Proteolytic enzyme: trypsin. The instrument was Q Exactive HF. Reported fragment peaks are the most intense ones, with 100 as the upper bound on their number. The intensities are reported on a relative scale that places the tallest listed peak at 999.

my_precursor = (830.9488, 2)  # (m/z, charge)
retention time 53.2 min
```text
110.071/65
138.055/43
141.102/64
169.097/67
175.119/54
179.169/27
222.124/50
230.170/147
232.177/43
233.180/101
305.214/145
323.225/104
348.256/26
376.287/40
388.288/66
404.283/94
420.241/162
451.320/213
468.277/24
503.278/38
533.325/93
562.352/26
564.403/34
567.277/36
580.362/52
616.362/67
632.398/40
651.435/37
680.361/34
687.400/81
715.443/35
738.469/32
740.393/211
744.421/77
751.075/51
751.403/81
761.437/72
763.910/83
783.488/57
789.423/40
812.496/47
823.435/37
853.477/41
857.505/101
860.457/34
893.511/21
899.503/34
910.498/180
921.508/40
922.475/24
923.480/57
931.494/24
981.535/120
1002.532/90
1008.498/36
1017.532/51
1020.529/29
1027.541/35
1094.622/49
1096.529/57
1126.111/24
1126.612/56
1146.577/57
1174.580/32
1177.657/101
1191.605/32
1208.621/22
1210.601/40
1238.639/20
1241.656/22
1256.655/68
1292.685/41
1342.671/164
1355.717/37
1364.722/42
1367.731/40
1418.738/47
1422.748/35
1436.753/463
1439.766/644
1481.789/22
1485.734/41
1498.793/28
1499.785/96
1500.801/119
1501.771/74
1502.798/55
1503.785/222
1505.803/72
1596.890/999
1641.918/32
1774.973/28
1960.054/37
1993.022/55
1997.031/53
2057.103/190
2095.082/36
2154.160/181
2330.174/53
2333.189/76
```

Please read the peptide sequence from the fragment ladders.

The precursor is at m/z 830.9488, its charge is 2+, and its neutral mass is 1659.883 Da.

We read the y series from the C-terminus, starting from water plus a proton (19.018):
y1 451.320: +432.302 = K(+304.21)
y2 580.362: +129.042 = E
y3 740.393: +160.031 = C(+57.02)
y4 853.477: +113.084 = L/I
y5 910.498: +57.021 = G
y6 981.535: +71.037 = A
y7 1094.622: +113.087 = L/I
y8 1241.656: +147.034 = M(+15.99)
From the last y ion to the intact peptide (MH+): 419.23 = D with the terminal +304.21

b series (read from the N-terminus; start 1.007, a proton):
b1 420.241: +419.234 = D with the terminal +304.21
b2 567.277: +147.036 = M(+15.99)
b3 680.361: +113.084 = L/I
b4 751.403: +71.042 = A
b6 921.508: +170.105 = a gap that could be A + V, or G + L/I
Last b ion to whole peptide (MH+, less water): 721.37 = a gap of unknown composition

It matches (tmtpro)-DM(ox)LAGIC(cam)EK(tmtpro), which is 1659.882 Da by calculation. These steps cannot tell L from I.

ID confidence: 99%
Labelled peaks: 305.214 whole tag, 420.241 b1, 451.320 y1, 503.278 b2-CH4SO, 562.352 y2-H2O, 567.277 b2, 580.362 y2, 616.362 b3-CH4SO, 680.361 b3, 687.400 b4-CH4SO, 740.393 y3, 744.421 b5-CH4SO, 751.403 b4, 853.477 y4, 857.505 b6-CH4SO, 893.511 a6, 910.498 y5, 921.508 b6, 981.535 y6, 1017.532 b7-CH4SO, 1094.622 y7, 1146.577 b8-CH4SO, 1177.657 y8-CH4SO, 1241.656 y8